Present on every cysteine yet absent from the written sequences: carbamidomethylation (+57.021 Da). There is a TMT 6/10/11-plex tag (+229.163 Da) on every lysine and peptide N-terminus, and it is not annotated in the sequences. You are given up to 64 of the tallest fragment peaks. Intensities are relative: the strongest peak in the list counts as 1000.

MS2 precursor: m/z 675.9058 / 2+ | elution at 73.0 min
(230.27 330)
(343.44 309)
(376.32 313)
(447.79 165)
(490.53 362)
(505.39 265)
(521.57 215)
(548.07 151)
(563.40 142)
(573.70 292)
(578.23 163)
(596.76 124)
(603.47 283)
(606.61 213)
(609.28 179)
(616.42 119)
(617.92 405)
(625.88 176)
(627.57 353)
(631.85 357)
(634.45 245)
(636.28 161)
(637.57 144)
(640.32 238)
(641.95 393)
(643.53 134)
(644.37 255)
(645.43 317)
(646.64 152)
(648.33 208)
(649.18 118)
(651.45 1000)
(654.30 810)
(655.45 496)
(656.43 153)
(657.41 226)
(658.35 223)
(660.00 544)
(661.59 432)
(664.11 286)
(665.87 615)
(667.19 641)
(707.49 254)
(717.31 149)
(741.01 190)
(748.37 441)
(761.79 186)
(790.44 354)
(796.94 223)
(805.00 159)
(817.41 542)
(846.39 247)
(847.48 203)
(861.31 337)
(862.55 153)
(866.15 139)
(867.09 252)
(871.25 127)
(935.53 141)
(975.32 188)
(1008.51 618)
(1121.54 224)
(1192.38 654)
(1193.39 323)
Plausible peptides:
1) LFINEEK	0.99
Modifications: only the fixed ones
Molecular formula: C57[13C]8H105N11[15N]2O17
Calculated mass: 1349.7960 Da
Explained intensity: 23%
From protein: Extracellular calcium-sensing receptor (CASR, P41180)
Observed mass: 1349.797 Da
Marked peaks:
ion	m/z
b1	343.44
y1	376.32
b2	490.53
y2	505.39
b3	603.47
y3-18	616.42
y3	634.45
p-18^2	667.19
b4	717.31
y4	748.37
b5	846.39
y5	861.31
y6	1008.51

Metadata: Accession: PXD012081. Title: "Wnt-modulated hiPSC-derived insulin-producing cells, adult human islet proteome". Organism(s): Homo sapiens. Proteolysis was carried out with trypsin. The fragmentation method was CID, and the measurements were made on Orbitrap Fusion. Fragments were measured at unit resolution, so match them within 0.5 m/z.